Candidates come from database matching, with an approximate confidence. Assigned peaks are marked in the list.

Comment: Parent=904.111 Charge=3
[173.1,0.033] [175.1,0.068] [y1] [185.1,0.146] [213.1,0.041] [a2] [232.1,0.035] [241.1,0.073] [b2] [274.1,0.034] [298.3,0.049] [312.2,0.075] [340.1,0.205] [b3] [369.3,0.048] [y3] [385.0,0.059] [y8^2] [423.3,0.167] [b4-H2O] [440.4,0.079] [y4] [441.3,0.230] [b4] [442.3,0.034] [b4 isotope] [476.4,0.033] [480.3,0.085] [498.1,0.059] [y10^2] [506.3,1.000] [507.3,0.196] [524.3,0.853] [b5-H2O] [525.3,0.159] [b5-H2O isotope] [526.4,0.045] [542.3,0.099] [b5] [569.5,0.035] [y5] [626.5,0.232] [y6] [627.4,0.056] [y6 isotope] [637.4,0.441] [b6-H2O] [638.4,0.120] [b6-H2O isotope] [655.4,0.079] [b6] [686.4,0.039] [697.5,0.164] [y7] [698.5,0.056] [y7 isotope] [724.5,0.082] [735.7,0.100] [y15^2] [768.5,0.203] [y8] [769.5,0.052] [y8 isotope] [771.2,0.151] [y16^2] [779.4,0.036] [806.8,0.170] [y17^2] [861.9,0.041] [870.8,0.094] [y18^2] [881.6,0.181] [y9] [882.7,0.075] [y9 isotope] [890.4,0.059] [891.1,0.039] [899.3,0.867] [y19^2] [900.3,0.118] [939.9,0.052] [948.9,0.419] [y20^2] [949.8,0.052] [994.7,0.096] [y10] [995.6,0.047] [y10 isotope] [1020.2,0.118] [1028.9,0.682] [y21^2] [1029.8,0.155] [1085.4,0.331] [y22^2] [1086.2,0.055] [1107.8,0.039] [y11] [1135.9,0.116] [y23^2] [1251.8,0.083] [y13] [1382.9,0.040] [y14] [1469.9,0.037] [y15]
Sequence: C[Pyro-carbamidomethyl]PVTTLC[Carbamidomethyl]VGQAASMGSLLLAAGEAGHR
Est. probability: 75%
Neutral mass: 2709.311 Da

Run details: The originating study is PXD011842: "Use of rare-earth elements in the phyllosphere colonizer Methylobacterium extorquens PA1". The sample was obtained from Methylorubrum extorquens PA1. The sample: strain: PA1; material: bacterial cells. Digestion protease: trypsin. MS2 spectra: HCD, acquired on Orbitrap Fusion. Low-resolution MS/MS; allow 0.5 m/z on fragment masses.